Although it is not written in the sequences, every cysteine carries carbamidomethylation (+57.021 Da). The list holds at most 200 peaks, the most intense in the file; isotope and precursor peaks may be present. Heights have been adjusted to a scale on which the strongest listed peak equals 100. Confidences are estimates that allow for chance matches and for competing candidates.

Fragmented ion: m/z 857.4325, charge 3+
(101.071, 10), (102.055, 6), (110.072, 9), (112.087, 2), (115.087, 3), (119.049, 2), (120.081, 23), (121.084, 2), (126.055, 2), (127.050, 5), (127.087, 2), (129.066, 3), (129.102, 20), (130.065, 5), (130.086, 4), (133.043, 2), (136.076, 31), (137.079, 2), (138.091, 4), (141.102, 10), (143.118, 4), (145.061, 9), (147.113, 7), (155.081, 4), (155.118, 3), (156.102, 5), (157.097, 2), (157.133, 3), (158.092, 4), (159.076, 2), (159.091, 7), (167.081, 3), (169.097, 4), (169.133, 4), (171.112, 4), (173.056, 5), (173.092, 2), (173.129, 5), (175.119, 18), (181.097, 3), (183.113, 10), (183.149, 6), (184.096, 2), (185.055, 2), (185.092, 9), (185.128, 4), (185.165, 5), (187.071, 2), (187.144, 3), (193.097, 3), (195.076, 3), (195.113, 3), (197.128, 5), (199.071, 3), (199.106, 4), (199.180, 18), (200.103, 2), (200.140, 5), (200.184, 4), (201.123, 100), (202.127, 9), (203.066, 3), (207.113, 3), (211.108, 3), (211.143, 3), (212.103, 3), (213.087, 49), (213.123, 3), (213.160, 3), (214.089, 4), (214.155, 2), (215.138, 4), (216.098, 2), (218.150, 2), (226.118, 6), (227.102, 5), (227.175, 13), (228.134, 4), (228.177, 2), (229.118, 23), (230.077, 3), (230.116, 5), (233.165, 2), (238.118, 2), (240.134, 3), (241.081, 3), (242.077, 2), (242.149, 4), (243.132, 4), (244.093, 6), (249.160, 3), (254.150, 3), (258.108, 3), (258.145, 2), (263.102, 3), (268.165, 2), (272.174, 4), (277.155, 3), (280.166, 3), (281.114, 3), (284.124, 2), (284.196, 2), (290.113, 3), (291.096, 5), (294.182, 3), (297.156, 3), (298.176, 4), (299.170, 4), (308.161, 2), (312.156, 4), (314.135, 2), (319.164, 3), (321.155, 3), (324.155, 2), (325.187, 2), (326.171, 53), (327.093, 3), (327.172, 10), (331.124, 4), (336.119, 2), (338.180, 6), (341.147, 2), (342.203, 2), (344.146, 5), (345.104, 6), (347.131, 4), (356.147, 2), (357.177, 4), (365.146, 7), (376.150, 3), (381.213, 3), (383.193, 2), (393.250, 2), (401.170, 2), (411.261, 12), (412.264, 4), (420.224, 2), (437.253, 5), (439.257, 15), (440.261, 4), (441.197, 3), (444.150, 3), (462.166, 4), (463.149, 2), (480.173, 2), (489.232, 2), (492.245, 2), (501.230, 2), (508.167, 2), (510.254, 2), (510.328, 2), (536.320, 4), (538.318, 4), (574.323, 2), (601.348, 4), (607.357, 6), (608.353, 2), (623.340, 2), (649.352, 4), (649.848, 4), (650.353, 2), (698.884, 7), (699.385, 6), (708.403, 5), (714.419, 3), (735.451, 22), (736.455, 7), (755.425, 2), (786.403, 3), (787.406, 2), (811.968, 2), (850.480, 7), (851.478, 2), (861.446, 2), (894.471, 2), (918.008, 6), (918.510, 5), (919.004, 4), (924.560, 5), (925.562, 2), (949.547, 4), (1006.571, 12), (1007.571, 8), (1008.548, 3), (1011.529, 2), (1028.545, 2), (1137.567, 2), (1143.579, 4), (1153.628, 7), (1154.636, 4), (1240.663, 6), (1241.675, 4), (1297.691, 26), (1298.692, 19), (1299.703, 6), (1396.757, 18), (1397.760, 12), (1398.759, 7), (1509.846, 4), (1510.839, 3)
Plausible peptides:
1) DLDGN(+0.98)GYPDLIVGSFGVDKAVVYR: 0.98
Modifications: deamidation on N5
Chemical formula: C116H176N28O38
Precursor error: +2.2 ppm
Intensity explained: 63%
From protein: Integrin alpha-5 (ITGA5, P08648)
Position in protein: 465-488
Precursor neutral mass: 2569.276 Da
Annotated peaks:
immonium R-NH3	112.087
immonium F	120.081
immonium F isotope	121.084
internal GS-H2O	127.050
internal VG-CO	129.102
immonium Y	136.076
immonium Y isotope	137.079
internal AV-CO	143.118
internal GS	145.061
internal VG	157.097
y1-NH3	158.092
internal AV	171.112
internal DG	173.056
y1	175.119
internal PD-CO	185.092
internal IV-CO	185.165
internal LI-CO	199.180
internal KA	200.140
internal LI-CO isotope	200.184
a2	201.123
a2 isotope	202.127
b2-H2O	211.108
internal PD	213.087
internal IV	213.160
internal PD isotope	214.089
internal LI	227.175
internal LI isotope	228.177
b2	229.118
internal GN(+0.98)G	230.077
y2-NH3	321.155
internal PDL	326.171
internal PDL isotope	327.172
internal N(+0.98)GY	336.119
y2	338.180
internal DLI	342.203
b3	344.146
internal DGN(+0.98)G	345.104
internal YPD	376.150
b4	401.170
y3-NH3	420.224
y3	437.253
internal PDLI	439.257
internal PDLI isotope	440.261
internal YPDL	489.232
y4	536.320
y5	607.357
y12^2	649.352
y12^2 isotope	649.848
y12^2 2nd isotope	650.353
y13^2	698.884
y13^2 isotope	699.385
y6	735.451
y6 isotope	736.455
y14^2	755.425
y15^2	811.968
y7	850.480
y7 isotope	851.478
y17^2	918.008
y17^2 isotope	918.510
y17^2 2nd isotope	919.004
y8	949.547
y9	1006.571
y9 isotope	1007.571
y10	1153.628
y10 isotope	1154.636
y11	1240.663
y11 isotope	1241.675
y12	1297.691
y12 isotope	1298.692
y12 2nd isotope	1299.703
y13	1396.757
y13 isotope	1397.760
y13 2nd isotope	1398.759
y14	1509.846
y14 isotope	1510.839

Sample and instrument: The biological material was derived from Homo sapiens. Sample conditions: strain: HUVEC (primary human umbilical vein endothelial cells); material: endothelial cells; treatment: interleukin 1-beta; extract: cytoplasmic fraction; method: Q Exactive, data-dependent acquisition, label-free. Proteins were subjected to digestion with trypsin. Which fragmentation method? HCD.